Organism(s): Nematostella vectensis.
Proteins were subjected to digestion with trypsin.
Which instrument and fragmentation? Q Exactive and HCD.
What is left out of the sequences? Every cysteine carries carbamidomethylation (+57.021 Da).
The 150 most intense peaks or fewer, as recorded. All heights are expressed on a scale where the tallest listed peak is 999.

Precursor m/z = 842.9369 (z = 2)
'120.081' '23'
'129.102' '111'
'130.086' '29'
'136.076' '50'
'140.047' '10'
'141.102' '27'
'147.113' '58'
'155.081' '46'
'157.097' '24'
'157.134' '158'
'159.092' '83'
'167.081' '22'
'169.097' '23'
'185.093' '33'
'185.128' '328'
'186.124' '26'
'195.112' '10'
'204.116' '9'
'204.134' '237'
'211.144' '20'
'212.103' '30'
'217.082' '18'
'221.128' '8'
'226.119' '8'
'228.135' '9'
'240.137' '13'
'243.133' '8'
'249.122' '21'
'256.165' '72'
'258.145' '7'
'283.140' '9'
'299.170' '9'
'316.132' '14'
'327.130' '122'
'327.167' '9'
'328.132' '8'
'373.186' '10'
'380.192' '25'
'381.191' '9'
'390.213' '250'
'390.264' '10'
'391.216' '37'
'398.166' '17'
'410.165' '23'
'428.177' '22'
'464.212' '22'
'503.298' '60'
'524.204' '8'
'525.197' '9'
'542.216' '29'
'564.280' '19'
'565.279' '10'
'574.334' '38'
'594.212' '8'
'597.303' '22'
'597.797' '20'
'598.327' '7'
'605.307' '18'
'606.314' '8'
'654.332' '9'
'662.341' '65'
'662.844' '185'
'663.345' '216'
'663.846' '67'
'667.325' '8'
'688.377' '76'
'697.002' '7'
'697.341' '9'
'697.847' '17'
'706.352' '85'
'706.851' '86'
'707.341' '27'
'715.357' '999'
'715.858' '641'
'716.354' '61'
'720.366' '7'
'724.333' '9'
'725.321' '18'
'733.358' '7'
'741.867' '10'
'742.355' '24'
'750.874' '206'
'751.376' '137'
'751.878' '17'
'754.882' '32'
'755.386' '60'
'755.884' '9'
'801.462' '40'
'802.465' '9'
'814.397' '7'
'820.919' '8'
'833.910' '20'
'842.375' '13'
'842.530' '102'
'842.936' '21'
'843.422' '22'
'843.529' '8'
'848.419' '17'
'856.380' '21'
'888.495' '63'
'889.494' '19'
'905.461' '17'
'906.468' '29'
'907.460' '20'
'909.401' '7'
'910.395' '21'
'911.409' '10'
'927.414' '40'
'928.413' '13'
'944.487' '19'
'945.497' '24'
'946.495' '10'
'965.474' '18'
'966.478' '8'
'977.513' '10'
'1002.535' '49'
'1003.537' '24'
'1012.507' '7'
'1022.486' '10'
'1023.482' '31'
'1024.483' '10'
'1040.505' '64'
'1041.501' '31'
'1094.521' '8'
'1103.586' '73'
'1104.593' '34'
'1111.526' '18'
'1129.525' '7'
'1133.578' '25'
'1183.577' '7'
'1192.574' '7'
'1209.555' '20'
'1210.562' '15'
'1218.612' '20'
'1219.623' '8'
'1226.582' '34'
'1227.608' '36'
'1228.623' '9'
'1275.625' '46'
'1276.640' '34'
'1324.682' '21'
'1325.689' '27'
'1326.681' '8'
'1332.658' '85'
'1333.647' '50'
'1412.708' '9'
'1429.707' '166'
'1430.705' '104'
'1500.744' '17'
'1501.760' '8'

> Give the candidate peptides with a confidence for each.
{"ALAPGGDTNSLNALWGK": 0.99}

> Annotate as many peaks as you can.
715.357 = y(14)^2; 715.858 = y(14)^2 isotope; 185.128 = b(2); 390.213 = y(3); 204.134 = y(2); 750.874 = y(15)^2; 1429.707 = y(14); 157.134 = a(2); 751.376 = y(15)^2 isotope; 327.130 = internal-PGGD; 129.102 = y(1)-H2O; 1430.705 = y(14) isotope; 706.851 = y(14)-NH3^2; 706.352 = y(14)-H2O^2; 1332.658 = y(13); 159.092 = immonium W; 688.377 = y(6); 1103.586 = y(10); 256.165 = b(3); 888.495 = y(8); 716.354 = y(14)^2 2nd isotope; 503.298 = y(4); 147.113 = y(1); 1002.535 = y(9); 1275.625 = y(12); 155.081 = internal-PG; 801.462 = y(7); 574.334 = y(5); 391.216 = y(3) isotope; 1104.593 = y(10) isotope; 212.103 = internal-PGG; 130.086 = y(1)-NH3; 141.102 = internal-AP-CO; 186.124 = y(2)-H2O; 742.355 = y(15)-NH3^2; 1003.537 = y(9) isotope; 169.097 = internal-AP; 428.177 = internal-PGGDT; 842.936 = prec^2; 1218.612 = y(11); 564.280 = b(7)-H2O; 889.494 = y(8) isotope; 217.082 = internal-DT; 751.878 = y(15)^2 2nd isotope; 1500.744 = y(15); 373.186 = y(3)-NH3; 565.279 = b(7)-H2O isotope; 741.867 = y(15)-H2O^2; 283.140 = internal-APGG; 228.135 = internal-LN; 802.465 = y(7) isotope; 299.170 = internal-LNA; 226.119 = internal-APG; 1219.623 = y(11) isotope; 328.132 = internal-PGGD isotope; 1501.760 = y(15) isotope